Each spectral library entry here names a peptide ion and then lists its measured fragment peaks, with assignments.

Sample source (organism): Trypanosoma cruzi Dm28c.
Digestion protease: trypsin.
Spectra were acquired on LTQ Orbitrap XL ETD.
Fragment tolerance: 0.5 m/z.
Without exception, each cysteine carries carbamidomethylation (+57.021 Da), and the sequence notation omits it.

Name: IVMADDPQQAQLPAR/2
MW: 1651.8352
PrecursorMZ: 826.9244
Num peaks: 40
343.20 71 y3+
344.18 20 b3+
433.18 16
456.30 51 y4+
457.32 8 y4+ isotope
504.67 11 y9++
527.34 8
530.24 10 b5+
584.37 37 y5+
585.39 12 y5+ isotope
645.27 22 b6+
646.26 10 b6+ isotope
655.41 52 y6+
656.37 18 y6+ isotope
712.54 11
721.00 61 y13++
721.85 8
783.47 27 y7+
784.62 13 y7+ isotope
786.42 8
791.35 12
795.07 10
998.42 17 b9+
999.42 9 b9+ isotope
1008.56 100 y9+
1009.52 52 y9+ isotope
1010.62 17
1069.55 14 b10+
1070.47 10 b10+ isotope
1098.47 11
1123.56 28 y10+
1124.54 18 y10+ isotope
1197.44 34 b11+
1198.50 20 b11+ isotope
1238.53 24 y11+
1239.55 16 y11+ isotope
1309.62 16 y12+
1310.61 74 b12+
1311.59 50 b12+ isotope
1312.63 12
Certainty: highly likely, 90%
Not ruled out: LVMADDPQQAQLPAR (less likely, 10%)

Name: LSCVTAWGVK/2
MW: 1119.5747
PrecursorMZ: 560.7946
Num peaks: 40
201.07 9 b2+
303.18 10 y3+
315.11 6
341.18 6
343.10 22 b3-H2O+
361.14 10 b3+
369.16 11
415.21 6
432.24 7 a4+
451.79 16 y8-H2O++
460.80 100 y8++
489.24 18 y4+
490.35 7 y4+ isotope
500.42 6
504.36 21 y9++
509.38 7
515.27 7
516.29 8
525.30 14
526.36 6
528.41 7
529.40 7
591.29 7
592.33 10
661.34 95 y6+
662.39 29 y6+ isotope
671.84 6
705.48 6
706.35 16
707.40 7
760.38 51 y7+
761.43 19 y7+ isotope
819.39 22
820.37 9
919.41 6
920.42 49 y8+
921.41 17 y8+ isotope
934.44 6
1007.38 12 y9+
1017.42 10
Certainty: almost certain, 99%